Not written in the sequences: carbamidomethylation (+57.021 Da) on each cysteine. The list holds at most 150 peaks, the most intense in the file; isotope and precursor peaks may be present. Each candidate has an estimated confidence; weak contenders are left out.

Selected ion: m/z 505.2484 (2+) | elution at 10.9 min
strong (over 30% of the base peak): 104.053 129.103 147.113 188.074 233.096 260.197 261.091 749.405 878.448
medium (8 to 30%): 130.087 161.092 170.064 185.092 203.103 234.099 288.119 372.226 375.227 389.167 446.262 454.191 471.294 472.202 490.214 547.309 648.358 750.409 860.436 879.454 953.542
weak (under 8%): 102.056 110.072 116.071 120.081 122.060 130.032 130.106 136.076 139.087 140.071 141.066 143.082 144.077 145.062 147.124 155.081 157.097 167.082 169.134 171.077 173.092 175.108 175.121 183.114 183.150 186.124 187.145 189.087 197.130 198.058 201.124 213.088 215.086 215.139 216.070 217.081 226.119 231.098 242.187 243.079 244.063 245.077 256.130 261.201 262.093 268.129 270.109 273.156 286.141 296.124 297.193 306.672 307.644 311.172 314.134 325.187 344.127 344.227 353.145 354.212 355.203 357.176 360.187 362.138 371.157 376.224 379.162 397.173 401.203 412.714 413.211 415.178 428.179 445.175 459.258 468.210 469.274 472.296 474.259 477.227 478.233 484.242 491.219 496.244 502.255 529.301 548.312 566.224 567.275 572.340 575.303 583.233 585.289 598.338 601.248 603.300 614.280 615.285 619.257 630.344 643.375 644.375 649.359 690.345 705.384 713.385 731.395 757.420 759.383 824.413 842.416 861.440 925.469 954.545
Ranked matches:
* METTTADIK, probability 0.99
Modified residues: none; Formula: C41H72N10O17S; Bonds covered: 8 of 8; Source protein: 40S ribosomal protein S5, putative (PF3D7_0721600, Q8IBN5); Observed mass: 1008.482 Da; Stretches of unproven order: none
Annotation:
749.405 → y7
233.096 → a2
104.053 → imm(M)
260.197 → y2
261.091 → b2
129.103 → y1-H2O
878.448 → y8
147.113 → y1
648.358 → y6
750.409 → y7+i
547.309 → y5
130.087 → y1-NH3
288.119 → int(TAD)
860.436 → y8-H2O
375.227 → y3
446.262 → y4
879.454 → y8+i
185.092 → int(TT-H2O)
389.167 → int(TTAD)
234.099 → a2+i
203.103 → int(TT)
731.395 → y7-H2O
102.056 → imm(E)
861.440 → y8-H2O+i
362.138 → b3
242.187 → y2-H2O
175.108 → int(TT-CO)
261.201 → y2+i
548.312 → y5+i
649.359 → y6+i
213.088 → int(ET-H2O)
262.093 → b2+i
344.127 → b3-H2O
173.092 → int(TA)
401.203 → int(TADI)
529.301 → y5-H2O
445.175 → b4-H2O
155.081 → int(TA-H2O)
231.098 → int(ET)
496.244 → precursor-H2O^2
243.079 → b2-H2O
630.344 → y6-H2O
270.109 → int(TAD-H2O)
130.106 → y1-H2O+i

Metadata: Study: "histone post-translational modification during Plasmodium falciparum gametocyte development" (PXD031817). Derived from Plasmodium falciparum 3D7. Experimental condition: strain: 3D7; material: gametocytes; extract: acid-extracted histones, in-gel digest. Protease for the digest: trypsin. The experiment used Q Exactive Plus as its mass spectrometer.